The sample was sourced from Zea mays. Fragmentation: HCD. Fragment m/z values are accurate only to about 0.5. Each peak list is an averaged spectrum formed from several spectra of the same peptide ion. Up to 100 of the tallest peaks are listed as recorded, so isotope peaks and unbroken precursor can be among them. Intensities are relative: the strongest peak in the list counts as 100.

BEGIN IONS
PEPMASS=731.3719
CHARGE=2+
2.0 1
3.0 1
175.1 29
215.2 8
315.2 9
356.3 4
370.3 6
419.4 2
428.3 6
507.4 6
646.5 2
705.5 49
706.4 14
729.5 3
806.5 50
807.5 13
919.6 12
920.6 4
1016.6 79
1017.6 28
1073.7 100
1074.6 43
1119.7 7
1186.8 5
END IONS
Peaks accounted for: 175.1 -> y1; 705.5 -> y7; 806.5 -> y8; 919.6 -> y9; 1016.6 -> y10; 1073.7 -> y11; 1186.8 -> y12; 428.3 -> b5-H2O; 706.4 -> y7 isotope; 807.5 -> y8 isotope; 920.6 -> y9 isotope; 1017.6 -> y10 isotope; 1074.6 -> y11 isotope
Top candidate: MGSIGPLTGSSGEIR (confident)
PTMs: none
Formula: C60H104N18O22S
Bond coverage: 7 of 14